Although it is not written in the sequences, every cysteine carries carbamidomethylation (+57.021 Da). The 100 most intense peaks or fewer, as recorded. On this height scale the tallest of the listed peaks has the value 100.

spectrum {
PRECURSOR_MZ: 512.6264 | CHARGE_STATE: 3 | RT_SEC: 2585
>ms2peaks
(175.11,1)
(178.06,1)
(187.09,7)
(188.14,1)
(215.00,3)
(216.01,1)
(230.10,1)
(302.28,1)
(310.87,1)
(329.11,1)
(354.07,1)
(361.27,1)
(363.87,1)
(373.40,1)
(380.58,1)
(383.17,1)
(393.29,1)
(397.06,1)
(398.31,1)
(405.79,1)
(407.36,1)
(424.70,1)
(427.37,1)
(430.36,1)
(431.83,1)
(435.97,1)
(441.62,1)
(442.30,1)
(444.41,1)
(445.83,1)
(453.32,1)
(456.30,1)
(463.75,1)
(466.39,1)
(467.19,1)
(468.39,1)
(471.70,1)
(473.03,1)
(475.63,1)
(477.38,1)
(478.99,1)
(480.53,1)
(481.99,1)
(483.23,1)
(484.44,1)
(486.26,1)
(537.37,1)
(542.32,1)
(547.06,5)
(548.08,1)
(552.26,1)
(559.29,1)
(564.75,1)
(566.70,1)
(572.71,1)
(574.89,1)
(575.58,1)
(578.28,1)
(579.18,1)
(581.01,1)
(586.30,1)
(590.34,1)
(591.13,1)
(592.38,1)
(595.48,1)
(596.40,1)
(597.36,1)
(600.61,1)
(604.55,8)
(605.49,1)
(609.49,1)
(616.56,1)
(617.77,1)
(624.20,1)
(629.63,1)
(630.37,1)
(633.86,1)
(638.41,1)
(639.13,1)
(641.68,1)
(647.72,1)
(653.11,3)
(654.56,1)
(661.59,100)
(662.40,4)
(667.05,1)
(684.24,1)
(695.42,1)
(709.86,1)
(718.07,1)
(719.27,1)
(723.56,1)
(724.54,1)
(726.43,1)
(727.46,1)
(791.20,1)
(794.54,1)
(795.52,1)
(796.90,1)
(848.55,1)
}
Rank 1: DVEERPRLPAVVR
Probability correct: 0.90
PTMs: none; Molecular formula: C66H114N22O20; Calculated mass: 1534.8580 Da; Error: -0.4 ppm; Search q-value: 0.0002; Species: Rattus norvegicus
Peak identities: 661.59 y11++, 215.00 b2, 547.06 b9++

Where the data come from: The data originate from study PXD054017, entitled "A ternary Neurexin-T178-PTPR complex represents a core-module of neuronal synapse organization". Organisms in this study: Mus musculus and Rattus norvegicus. Sample conditions: material: brain membrane fraction; treatment: affinity purification with anti-NRX3; method: Orbitrap Elite, CID top10. Proteolysis: trypsin. Fragments were measured at unit resolution, so match them within 0.5 m/z.